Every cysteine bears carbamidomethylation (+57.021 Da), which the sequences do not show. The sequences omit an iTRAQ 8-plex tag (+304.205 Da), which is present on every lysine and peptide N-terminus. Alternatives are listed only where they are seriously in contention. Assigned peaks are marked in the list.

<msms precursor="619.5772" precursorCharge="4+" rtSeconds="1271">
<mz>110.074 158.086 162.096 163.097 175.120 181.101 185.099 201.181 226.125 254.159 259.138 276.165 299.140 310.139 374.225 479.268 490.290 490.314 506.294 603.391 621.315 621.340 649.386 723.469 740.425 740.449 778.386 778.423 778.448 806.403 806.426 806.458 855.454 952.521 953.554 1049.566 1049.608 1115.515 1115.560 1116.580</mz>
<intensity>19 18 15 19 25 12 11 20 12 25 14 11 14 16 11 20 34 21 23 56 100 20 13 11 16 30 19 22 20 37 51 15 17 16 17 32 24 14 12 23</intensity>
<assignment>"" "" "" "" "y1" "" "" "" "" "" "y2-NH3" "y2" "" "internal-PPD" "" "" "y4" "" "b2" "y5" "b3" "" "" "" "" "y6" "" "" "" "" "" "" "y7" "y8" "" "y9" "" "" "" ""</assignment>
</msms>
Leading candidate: SNDPRPQPTEPPDHLTITR
Conf.: very strong, 99%
Elemental formula: C99[13C]7H171N32[15N]O35; Precursor error: -1.0 ppm; Share of listed intensity explained: 41%; Bonds covered: 10 of 18; From protein: FHA domain-containing protein (CEP170, A0ABI7WYP7); Residues: 1450-1468; Organism: Felis catus; Precursor neutral mass: 2474.280 Da; Residues the ladder does not order: S1-N2, P4-E10, T16-I17

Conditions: Sampled organism(s): Felis catus. Recorded for this sample: time: 7 days post-infection. Enzymatic digestion was performed using trypsin. Spectra were acquired on TripleTOF 5600.